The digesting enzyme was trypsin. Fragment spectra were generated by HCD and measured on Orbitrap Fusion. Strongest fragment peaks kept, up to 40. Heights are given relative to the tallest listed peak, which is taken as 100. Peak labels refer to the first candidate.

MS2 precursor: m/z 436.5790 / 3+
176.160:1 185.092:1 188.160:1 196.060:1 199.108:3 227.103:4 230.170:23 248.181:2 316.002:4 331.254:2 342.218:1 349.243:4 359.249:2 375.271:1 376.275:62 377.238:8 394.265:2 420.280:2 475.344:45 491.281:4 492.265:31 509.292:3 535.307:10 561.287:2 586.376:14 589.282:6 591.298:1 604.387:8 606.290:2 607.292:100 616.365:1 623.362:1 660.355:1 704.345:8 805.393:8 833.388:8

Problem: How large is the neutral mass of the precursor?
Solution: A neutral mass of 1306.715 Da follows from (m/z − 1.00728) × 3.

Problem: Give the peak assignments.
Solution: 607.292 -> b3, 376.275 -> y1, 475.344 -> y2, 492.265 -> b2, 230.170 -> intact tag, 586.376 -> y3-H2O, 377.238 -> b1, 805.393 -> a5, 604.387 -> y3, 833.388 -> b5, 704.345 -> b4, 589.282 -> b3-H2O, 227.103 -> int PE, 349.243 -> a1, 199.108 -> int PE-CO, 359.249 -> y1-NH3, 342.218 -> y4-H2O^2+

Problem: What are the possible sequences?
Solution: [TMT6plex]-FDDPEVK[TMT6plex] (confidence 99%)